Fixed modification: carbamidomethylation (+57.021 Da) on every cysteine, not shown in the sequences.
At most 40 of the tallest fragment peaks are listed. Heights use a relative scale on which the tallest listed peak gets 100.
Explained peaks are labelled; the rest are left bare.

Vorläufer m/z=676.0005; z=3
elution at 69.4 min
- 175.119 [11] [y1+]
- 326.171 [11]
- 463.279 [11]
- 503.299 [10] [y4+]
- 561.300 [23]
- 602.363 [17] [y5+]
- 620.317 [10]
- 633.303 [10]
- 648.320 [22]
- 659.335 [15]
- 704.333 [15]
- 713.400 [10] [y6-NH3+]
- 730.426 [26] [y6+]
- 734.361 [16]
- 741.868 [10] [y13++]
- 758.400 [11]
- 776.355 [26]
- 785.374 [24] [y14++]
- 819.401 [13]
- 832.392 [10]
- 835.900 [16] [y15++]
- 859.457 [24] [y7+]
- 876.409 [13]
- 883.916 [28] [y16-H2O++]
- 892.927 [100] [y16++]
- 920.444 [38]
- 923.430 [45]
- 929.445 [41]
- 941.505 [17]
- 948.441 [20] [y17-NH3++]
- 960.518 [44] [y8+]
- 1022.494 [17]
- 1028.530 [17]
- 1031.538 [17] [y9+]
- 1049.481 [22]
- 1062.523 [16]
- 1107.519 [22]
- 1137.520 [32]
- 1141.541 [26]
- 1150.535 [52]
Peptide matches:
1) LQNTSAEQTATEQVQSLR, carrying a sodium ion in place of a proton (+21.982 Da) at an undetermined site [very likely, 90%]
Species: Toxoplasma gondii
Precursor neutral mass: 2024.980 Da

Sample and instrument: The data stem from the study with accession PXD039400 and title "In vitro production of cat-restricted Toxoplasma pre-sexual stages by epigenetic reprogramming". The study covers Homo sapiens and Toxoplasma gondii RH. Recorded for this sample: strain: RH AP2XII-1 mAID / AP2XI-2 mAID; material: infected human foreskin fibroblast cells; genotype: AP2XII-1 and AP2XI-2 conditional double knockdown (auxin-inducible degron); treatment: indole-3-acetic acid (AP2 depletion); time: 48 h; medium: DMEM with 10% fetal bovine serum. The protease used was trypsin. Spectra were acquired on Q Exactive HF.